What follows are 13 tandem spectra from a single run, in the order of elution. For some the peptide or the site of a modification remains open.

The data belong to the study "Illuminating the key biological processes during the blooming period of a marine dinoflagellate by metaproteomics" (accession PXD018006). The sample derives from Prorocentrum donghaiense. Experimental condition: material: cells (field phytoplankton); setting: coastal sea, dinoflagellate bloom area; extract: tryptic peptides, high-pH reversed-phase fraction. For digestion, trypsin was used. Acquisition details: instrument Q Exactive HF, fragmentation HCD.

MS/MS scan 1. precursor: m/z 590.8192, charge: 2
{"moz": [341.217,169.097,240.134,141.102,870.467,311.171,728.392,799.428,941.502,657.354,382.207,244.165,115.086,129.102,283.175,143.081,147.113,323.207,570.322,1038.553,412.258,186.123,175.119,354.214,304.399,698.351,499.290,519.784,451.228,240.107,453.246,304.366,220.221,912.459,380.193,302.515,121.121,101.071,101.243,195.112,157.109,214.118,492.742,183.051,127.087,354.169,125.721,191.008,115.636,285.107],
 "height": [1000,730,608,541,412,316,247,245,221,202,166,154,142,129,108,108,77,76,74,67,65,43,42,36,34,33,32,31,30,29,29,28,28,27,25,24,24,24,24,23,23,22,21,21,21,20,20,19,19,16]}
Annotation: {"147.113": "y1 +K", "244.165": "y2 +P", "341.217": "y3 +P", "412.258": "y4 +A", "499.290": "y5 +S", "570.322": "y6 +A", "657.354": "y7 +S", "728.392": "y8 +A", "799.428": "y9 +A", "870.467": "y10 +A", "941.502": "y11 +A", "1038.553": "y12 +P", "519.784": "y12²⁺", "143.081": "b2 +AA", "240.134": "b3 +P", "311.171": "b4 +A", "382.207": "b5 +A", "453.246": "b6 +A", "129.102": "y1-H2O", "323.207": "y3-H2O", "115.086": "a2", "283.175": "a4", "354.214": "a5", "141.102": "int AP-CO", "169.097": "int AP", "195.112": "int PP", "214.118": "int AAA"}
Candidates:
- AAPAAAASASAPPK (prob. 99%)
Modifications: none | Mass error: -0.8 ppm | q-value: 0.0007 | Neutral mass: 1179.624 Da

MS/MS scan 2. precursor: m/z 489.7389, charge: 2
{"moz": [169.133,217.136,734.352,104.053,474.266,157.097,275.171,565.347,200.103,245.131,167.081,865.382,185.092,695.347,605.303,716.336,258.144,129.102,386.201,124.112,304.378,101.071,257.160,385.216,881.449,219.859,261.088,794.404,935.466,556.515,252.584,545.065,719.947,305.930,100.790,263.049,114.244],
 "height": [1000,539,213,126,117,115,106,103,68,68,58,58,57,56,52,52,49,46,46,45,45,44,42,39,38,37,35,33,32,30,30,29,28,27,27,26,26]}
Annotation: {"275.171": "y2 +QK", "474.266": "y4 +AQ", "605.303": "y5 +M", "734.352": "y6 +E", "865.382": "y7 +M", "245.131": "b2 +LM", "129.102": "y1-H2O", "257.160": "y2-H2O", "258.144": "y2-NH3", "385.216": "y3-H2O", "386.201": "y3-NH3", "716.336": "y6-H2O", "217.136": "a2", "200.103": "int AQ", "261.088": "int ME", "101.071": "immonium Q", "104.053": "immonium M"}
Candidates:
- LMEMAQQK (prob. 99%)
Modifications: none | Mass error: -4.3 ppm | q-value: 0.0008 | Neutral mass: 977.463 Da

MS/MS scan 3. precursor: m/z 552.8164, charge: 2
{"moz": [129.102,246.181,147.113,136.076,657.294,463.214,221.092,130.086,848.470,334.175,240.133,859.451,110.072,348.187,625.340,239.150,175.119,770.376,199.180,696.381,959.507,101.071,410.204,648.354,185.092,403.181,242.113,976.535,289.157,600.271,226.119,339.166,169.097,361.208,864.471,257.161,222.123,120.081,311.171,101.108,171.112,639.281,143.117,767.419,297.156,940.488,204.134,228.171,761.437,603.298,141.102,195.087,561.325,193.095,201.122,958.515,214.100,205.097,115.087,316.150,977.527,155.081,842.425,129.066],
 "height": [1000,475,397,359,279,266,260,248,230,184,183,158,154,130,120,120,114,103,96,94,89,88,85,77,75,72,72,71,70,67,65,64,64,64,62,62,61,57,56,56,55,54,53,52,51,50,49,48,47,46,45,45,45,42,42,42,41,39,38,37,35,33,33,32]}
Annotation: {"147.113": "y1 +K", "246.181": "y2 +V", "361.208": "y3 +D", "561.325": "y5 +SL", "648.354": "y6 +S", "761.437": "y7 +L", "848.470": "y8 +S", "976.535": "y9 +Q", "257.161": "b2 +KQ", "859.451": "b8", "958.515": "b9 +V", "129.102": "y1-H2O", "130.086": "y1-NH3", "228.171": "y2-H2O", "959.507": "y9-NH3", "239.150": "b2-H2O", "240.133": "b2-NH3", "842.425": "b8-NH3", "101.108": "a1", "316.150": "int SLD", "403.181": "int SSLD", "101.071": "immonium Q"}
Candidates:
- KQSLSSLDVK (prob. 99%)
Modifications: none | Mass error: -0.4 ppm | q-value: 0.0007 | Neutral mass: 1103.618 Da

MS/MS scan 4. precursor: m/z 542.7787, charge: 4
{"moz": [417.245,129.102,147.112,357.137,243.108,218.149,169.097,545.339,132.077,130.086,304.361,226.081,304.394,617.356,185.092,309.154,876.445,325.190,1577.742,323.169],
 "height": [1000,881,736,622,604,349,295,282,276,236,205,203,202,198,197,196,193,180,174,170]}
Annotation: {"147.112": "y1 +K", "218.149": "y2 +A", "417.245": "y5 +GAA", "617.356": "y7 +SI", "876.445": "y10 +SGD", "129.102": "y1-H2O", "130.086": "y1-NH3", "323.169": "int PGPA", "357.137": "int PSGD"}
Candidates:
- KNQVSSPGPAASAPSGDSIGAAAK (prob. 60%)
- something unlisted (prob. 40%)
Neutral mass: 2167.086 Da

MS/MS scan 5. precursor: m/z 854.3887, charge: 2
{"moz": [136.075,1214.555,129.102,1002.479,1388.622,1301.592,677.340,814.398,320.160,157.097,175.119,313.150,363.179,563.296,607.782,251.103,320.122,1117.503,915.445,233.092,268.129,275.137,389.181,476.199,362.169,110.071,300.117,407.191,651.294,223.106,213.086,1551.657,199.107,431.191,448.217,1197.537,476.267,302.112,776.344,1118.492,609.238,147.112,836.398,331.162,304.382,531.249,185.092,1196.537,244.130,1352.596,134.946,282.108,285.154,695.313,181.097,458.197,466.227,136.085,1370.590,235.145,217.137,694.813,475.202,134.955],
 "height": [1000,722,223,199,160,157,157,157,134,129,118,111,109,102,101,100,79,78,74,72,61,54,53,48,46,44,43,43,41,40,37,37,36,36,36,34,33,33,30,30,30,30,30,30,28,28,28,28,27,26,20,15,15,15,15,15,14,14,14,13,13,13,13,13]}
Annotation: {"175.119": "y1 +R", "363.179": "y3 +GM", "476.267": "y4 +L", "563.296": "y5 +S", "677.340": "y6 +N", "814.398": "y7 +H", "915.445": "y8 +T", "1002.479": "y9 +S", "1117.503": "y10 +D", "1214.555": "y11 +P", "607.782": "y11²⁺", "1301.592": "y12 +S", "651.294": "y12²⁺", "1388.622": "y13 +S", "694.813": "y13²⁺", "776.344": "y14²⁺ +Y", "157.097": "b2 +GV", "320.160": "b3 +Y", "407.191": "b4 +S", "1196.537": "y11-H2O", "1197.537": "y11-NH3", "389.181": "b4-H2O", "129.102": "a2", "185.092": "int SP", "213.086": "int PD", "223.106": "int YS-CO", "233.092": "int YS-H2O", "251.103": "int YS", "282.108": "int SPD-H2O", "300.117": "int SPD", "110.071": "immonium H", "136.075": "immonium Y", "695.313": "y13²⁺ M+1"}
Candidates:
- GVYSSPDSTHNSLGMR (prob. 99%)
Modifications: none | Mass error: -3.2 ppm | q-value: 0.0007 | Neutral mass: 1706.763 Da

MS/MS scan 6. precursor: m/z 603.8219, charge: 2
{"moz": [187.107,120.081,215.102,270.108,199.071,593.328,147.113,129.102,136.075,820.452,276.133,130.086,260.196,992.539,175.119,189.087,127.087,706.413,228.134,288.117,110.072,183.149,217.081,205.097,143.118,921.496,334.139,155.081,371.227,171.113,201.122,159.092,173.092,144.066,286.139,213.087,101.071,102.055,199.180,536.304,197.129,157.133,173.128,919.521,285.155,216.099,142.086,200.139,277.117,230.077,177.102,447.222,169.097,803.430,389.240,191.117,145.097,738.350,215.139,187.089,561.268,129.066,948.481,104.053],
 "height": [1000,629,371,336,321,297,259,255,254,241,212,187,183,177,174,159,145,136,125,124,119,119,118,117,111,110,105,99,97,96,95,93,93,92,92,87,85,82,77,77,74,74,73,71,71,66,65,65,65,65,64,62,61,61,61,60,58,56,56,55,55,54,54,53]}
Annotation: {"147.113": "y1 +K", "260.196": "y2 +I", "389.240": "y3 +E", "536.304": "y4 +F", "593.328": "y5 +G", "706.413": "y6 +L", "820.452": "y7 +N", "919.521": "y8 +V", "217.081": "b2 +DT", "288.117": "b3 +A", "129.102": "y1-H2O", "130.086": "y1-NH3", "371.227": "y3-H2O", "803.430": "y7-NH3", "199.071": "b2-H2O", "270.108": "b3-H2O", "189.087": "a2", "285.155": "int AVN", "334.139": "int GFE", "447.222": "int LGFE", "102.055": "immonium E", "120.081": "immonium F"}
Candidates:
- DTAVNLGFEIK (prob. 99%)
Modifications: none | Mass error: +0.0 ppm | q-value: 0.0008 | Neutral mass: 1205.629 Da

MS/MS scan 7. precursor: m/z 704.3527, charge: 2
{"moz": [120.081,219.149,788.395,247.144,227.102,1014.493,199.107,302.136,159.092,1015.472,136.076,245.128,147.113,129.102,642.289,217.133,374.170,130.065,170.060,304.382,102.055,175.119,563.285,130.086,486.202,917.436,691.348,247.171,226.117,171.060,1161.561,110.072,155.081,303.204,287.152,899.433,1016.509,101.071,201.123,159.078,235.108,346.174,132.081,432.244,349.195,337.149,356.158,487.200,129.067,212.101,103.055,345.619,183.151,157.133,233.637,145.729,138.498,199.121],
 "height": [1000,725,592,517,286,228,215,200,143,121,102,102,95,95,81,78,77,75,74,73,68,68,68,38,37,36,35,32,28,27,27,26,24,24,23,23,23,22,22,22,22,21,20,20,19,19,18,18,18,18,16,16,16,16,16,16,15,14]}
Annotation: {"147.113": "y1 +K", "303.204": "y3 +GV", "432.244": "y4 +E", "563.285": "y5 +M", "691.348": "y7 +GA", "346.174": "y7²⁺", "788.395": "y8 +P", "917.436": "y9 +E", "1014.493": "y10 +P", "1161.561": "y11 +F", "247.144": "b2 +FV", "129.102": "y1-H2O", "130.086": "y1-NH3", "899.433": "y9-H2O", "219.149": "a2", "101.071": "int GA-CO", "129.067": "int GA", "155.081": "int PG", "199.107": "int PE-CO", "217.133": "int FP-CO", "226.117": "int PGA", "227.102": "int PE", "245.128": "int FP", "356.158": "int FPE-H2O", "374.170": "int FPE", "486.202": "int PGAME", "102.055": "immonium E", "120.081": "immonium F"}
Candidates:
- FVFPEPGAMEGVK (prob. 99%)
Modifications: none | Mass error: +0.3 ppm | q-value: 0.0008 | Neutral mass: 1406.691 Da

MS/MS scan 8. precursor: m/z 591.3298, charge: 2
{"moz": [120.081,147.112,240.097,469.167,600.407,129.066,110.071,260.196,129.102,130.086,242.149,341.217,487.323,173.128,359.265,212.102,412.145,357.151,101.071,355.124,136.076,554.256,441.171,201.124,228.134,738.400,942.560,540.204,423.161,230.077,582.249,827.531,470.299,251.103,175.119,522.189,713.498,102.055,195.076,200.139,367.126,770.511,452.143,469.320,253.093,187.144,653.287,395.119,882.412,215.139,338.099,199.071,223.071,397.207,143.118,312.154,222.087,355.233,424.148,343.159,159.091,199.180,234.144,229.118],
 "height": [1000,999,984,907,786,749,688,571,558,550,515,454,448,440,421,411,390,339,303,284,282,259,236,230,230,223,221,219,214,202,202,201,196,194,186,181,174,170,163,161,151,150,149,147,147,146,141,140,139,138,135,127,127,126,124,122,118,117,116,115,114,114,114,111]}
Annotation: {"147.112": "y1 +K", "260.196": "y2 +L", "359.265": "y3 +V", "487.323": "y4 +Q", "600.407": "y5 +I", "713.498": "y6 +I", "770.511": "y7 +G", "827.531": "y8 +G", "942.560": "y9 +D", "240.097": "b2 +[-17.0265]-QQ", "355.124": "b3 +D", "412.145": "b4 +G", "469.167": "b5 +G", "582.249": "b6 +I", "129.102": "y1-H2O", "130.086": "y1-NH3", "470.299": "y4-NH3", "222.087": "b2-H2O", "223.071": "b2-NH3", "338.099": "b3-NH3", "395.119": "b4-NH3", "452.143": "b5-NH3", "212.102": "a2", "441.171": "a5", "554.256": "a6", "200.139": "int QV-CO", "228.134": "int QV", "230.077": "int DGG", "242.149": "int IQ", "341.217": "int IQV", "343.159": "int DGGI", "355.233": "int IIQ", "101.071": "immonium Q"}
Candidates:
- [-17.0265]-QQDGGIIQVLK (prob. 99%)
Modifications: cyclisation to pyroglutamate on the N-terminus | Mass error: -0.1 ppm | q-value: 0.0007 | Neutral mass: 1180.645 Da

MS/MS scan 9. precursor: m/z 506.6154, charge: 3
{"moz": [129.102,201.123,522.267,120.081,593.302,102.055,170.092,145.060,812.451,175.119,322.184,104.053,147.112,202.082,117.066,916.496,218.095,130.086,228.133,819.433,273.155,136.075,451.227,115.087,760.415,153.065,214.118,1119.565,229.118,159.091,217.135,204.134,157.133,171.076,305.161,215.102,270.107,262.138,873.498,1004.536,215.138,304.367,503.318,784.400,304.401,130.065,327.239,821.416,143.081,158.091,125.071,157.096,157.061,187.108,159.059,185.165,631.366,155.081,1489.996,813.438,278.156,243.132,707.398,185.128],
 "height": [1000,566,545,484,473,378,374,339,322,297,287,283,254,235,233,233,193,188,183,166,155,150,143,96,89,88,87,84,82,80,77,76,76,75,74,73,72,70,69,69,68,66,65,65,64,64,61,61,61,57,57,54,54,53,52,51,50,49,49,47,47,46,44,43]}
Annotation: {"175.119": "y1 +R", "322.184": "y2 +F", "451.227": "y3 +E", "522.267": "y4 +A", "593.302": "y5 +A", "821.416": "y7 +DL", "327.239": "b3 +KVV", "812.451": "b7", "158.091": "y1-NH3", "305.161": "y2-NH3", "102.055": "immonium E", "120.081": "immonium F"}
Candidates:
- KVVQLEDLAAEFR (prob. 99%)
Modifications: none | Mass error: -0.4 ppm | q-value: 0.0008 | Neutral mass: 1516.824 Da
Looks chimeric with: SGGVVDMLEQLKDK/3 at m/z 506.93, with b2 145.060, y1 147.112, b3 202.082, y2 262.138, y4 503.318, y6 760.415, y7 873.498, y8 1004.536, y9 1119.565

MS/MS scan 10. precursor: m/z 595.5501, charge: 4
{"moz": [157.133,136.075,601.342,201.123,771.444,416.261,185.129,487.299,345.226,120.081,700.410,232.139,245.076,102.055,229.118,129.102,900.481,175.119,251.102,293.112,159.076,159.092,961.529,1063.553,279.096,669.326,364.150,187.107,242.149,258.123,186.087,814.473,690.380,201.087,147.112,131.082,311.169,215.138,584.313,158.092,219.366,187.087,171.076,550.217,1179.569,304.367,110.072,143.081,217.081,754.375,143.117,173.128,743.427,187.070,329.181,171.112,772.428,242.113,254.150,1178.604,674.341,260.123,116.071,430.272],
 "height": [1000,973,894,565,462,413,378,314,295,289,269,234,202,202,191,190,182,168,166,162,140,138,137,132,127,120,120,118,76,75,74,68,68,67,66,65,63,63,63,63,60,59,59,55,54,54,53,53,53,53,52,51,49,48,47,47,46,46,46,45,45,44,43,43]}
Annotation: {"175.119": "y1 +R", "232.139": "y2 +G", "345.226": "y3 +L", "416.261": "y4 +A", "487.299": "y5 +A", "601.342": "y6 +N", "700.410": "y7 +V", "771.444": "y8 +A", "900.481": "y9 +E", "1063.553": "y10 +Y", "185.129": "b2 +AI", "242.149": "b3 +G", "329.181": "b4 +S", "158.092": "y1-NH3", "584.313": "y6-NH3", "311.169": "b4-H2O", "754.375": "b9-H2O", "157.133": "a2", "131.082": "int AS-CO", "143.081": "int AA", "143.117": "int IG-CO", "159.076": "int AS", "171.112": "int IG", "173.128": "int SI-CO", "186.087": "int NA", "187.070": "int DA", "201.087": "int EA", "201.123": "int SI", "229.118": "int ID", "242.113": "int TSA-H2O", "251.102": "int DY-CO", "260.123": "int TSA", "279.096": "int DY", "293.112": "int YE", "364.150": "int YEA", "102.055": "immonium E", "136.075": "immonium Y"}
Candidates:
- AIGSIDASGVTSAADYEAVNAALGR (prob. 99%)
Modifications: none | Mass error: -0.0 ppm | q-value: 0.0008 | Neutral mass: 2378.171 Da

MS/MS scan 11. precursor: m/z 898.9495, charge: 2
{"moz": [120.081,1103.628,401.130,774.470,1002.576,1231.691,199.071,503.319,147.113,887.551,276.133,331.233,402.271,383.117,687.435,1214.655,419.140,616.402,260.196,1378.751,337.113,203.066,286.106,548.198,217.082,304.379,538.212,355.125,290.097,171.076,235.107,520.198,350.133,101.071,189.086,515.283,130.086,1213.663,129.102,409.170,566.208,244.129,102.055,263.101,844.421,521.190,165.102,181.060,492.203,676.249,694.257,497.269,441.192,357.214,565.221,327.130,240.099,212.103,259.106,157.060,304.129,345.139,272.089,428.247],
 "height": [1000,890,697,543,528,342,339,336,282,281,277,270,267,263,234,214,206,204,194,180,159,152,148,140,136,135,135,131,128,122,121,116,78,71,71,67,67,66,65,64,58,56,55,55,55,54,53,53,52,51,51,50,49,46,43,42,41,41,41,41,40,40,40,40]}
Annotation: {"147.113": "y1 +K", "260.196": "y2 +I", "331.233": "y3 +A", "402.271": "y4 +A", "503.319": "y5 +T", "616.402": "y6 +L", "687.435": "y7 +A", "774.470": "y8 +S", "887.551": "y9 +L", "1002.576": "y10 +D", "1103.628": "y11 +T", "1231.691": "y12 +Q", "1378.751": "y13 +F", "217.082": "b2 +ES", "419.140": "b4 +SD", "566.208": "b5 +F", "129.102": "y1-H2O", "130.086": "y1-NH3", "1214.655": "y12-NH3", "199.071": "b2-H2O", "286.106": "b3-H2O", "401.130": "b4-H2O", "548.198": "b5-H2O", "676.249": "b6-H2O", "102.055": "a1", "189.086": "a2", "538.212": "a5", "203.066": "int SD", "235.107": "int DF-CO", "244.129": "int TAA", "263.101": "int DF", "272.089": "int SSD-H2O", "276.133": "int FQ", "290.097": "int SSD", "327.130": "int QTD-H2O", "345.139": "int QTD", "350.133": "int SDF", "357.214": "int ALTA", "101.071": "immonium Q", "120.081": "immonium F"}
Candidates:
- ESSDFQTDLSALTAAIK (prob. 99%)
Modifications: none | Mass error: +0.3 ppm | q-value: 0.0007 | Neutral mass: 1795.884 Da

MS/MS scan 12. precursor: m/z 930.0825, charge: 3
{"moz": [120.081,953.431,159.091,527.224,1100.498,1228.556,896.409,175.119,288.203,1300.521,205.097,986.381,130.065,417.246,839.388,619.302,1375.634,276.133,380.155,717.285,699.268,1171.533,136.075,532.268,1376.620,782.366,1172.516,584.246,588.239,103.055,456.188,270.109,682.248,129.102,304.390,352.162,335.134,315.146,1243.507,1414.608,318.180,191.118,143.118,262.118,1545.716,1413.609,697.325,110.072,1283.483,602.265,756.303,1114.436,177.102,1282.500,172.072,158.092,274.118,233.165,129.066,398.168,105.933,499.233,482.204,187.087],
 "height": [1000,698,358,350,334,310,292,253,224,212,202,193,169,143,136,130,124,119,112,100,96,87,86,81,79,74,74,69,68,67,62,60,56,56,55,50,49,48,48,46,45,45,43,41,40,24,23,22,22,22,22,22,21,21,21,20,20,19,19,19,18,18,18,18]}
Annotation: {"175.119": "y1 +R", "288.203": "y2 +I", "417.246": "y3 +E", "532.268": "y4 +D", "619.302": "y5 +S", "782.366": "y6 +Y", "839.388": "y7 +G", "896.409": "y8 +G", "953.431": "y9 +G", "1100.498": "y10 +F", "1171.533": "y11 +A", "1228.556": "y12 +G", "1375.634": "y13 +F", "1545.716": "y15 +GL", "398.168": "b4", "717.285": "b7 +FGD", "986.381": "b10 +PGD", "1243.507": "b12 +WA", "1300.521": "b13 +G", "1413.609": "b14 +L", "158.092": "y1-NH3", "380.155": "b4-H2O", "527.224": "b5-H2O", "584.246": "b6-H2O", "699.268": "b7-H2O", "1282.500": "b13-H2O", "1283.483": "b13-NH3", "129.066": "int AG", "172.072": "int GN", "177.102": "int FG-CO", "205.097": "int FG", "262.118": "int NF", "270.109": "int GDP", "276.133": "int FGA", "315.146": "int WAG", "318.180": "int GLF", "335.134": "int GGGY", "456.188": "int PGDW", "588.239": "int PGNFGD", "120.081": "immonium F", "136.075": "immonium Y", "159.091": "immonium W"}
Candidates:
- EPGNFGDPGDWAGLFGAFGGGYSDEIR (prob. 99%)
Modifications: none | Mass error: +2.0 ppm | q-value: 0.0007 | Neutral mass: 2787.226 Da

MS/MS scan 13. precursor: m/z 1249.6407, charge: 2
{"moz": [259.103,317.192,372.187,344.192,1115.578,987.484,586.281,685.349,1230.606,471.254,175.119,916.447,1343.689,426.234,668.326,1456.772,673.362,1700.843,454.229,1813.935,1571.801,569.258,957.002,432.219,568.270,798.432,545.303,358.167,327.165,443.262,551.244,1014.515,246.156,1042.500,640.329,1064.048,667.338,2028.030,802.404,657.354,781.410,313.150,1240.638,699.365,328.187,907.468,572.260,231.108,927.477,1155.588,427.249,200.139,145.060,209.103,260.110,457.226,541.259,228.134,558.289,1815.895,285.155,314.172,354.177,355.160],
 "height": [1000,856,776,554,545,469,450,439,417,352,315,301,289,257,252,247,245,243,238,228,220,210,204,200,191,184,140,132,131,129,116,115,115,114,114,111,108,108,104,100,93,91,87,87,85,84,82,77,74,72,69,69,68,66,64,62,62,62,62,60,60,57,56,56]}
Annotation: {"175.119": "y1 +R", "246.156": "y2 +A", "317.192": "y3 +A", "432.219": "y4 +D", "545.303": "y5 +L", "673.362": "y6 +Q", "802.404": "y7 +E", "916.447": "y8 +N", "987.484": "y9 +A", "1115.578": "y10 +K", "1230.606": "y11 +D", "1343.689": "y12 +L", "1456.772": "y13 +L", "1571.801": "y14 +D", "1700.843": "y15 +E", "1813.935": "y16 +L", "907.468": "y16²⁺", "957.002": "y17²⁺ +V", "2028.030": "y18 +D", "1014.515": "y18²⁺", "1064.048": "y19²⁺ +V", "145.060": "b2 +SG", "259.103": "b3 +N", "372.187": "b4 +I", "471.254": "b5 +V", "586.281": "b6 +D", "685.349": "b7 +V", "798.432": "b8 +L", "927.477": "b9 +E", "1042.500": "b10 +D", "1155.588": "b11 +L", "354.177": "b4-H2O", "355.160": "b4-NH3", "454.229": "b5-NH3", "568.270": "b6-H2O", "569.258": "b6-NH3", "667.338": "b7-H2O", "668.326": "b7-NH3", "781.410": "b8-NH3", "231.108": "a3", "344.192": "a4", "443.262": "a5", "558.289": "a6", "657.354": "a7", "1240.638": "precursor-H2O²⁺", "200.139": "int KA", "228.134": "int NI", "285.155": "int GNI", "314.172": "int VDV", "328.187": "int IVD", "457.226": "int DVLE"}
Candidates:
- SGNIVDVLEDLLDKANEQLDAAR (prob. 99%)
Modifications: none | Mass error: +0.3 ppm | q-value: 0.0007 | Neutral mass: 2497.267 Da